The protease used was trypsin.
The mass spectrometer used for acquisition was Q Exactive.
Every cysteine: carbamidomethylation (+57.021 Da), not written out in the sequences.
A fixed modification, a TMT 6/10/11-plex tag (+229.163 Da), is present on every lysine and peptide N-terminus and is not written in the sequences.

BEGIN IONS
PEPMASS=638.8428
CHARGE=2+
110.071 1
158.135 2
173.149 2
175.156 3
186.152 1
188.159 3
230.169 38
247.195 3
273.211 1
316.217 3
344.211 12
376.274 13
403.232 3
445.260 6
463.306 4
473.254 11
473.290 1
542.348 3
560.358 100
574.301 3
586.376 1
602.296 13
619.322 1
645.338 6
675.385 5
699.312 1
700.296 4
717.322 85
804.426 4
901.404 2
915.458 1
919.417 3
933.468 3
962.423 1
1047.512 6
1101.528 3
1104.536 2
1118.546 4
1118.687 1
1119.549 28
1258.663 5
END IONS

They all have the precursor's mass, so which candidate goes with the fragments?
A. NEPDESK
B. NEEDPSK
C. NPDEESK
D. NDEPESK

The answer is B, NEEDPSK.

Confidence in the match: 99%
Matched peaks: 560.358: y3, 717.322: b4, 230.169: whole tag, 376.274: y1, 602.296: b3, 344.211: b1, 473.254: b2, 445.260: a2, 675.385: y4, 463.306: y2, 804.426: y5, 700.296: b4-17, 933.468: y6, 316.217: a1, 574.301: a3, 542.348: y3-18, 901.404: b6, 699.312: b4-18, 915.458: y6-18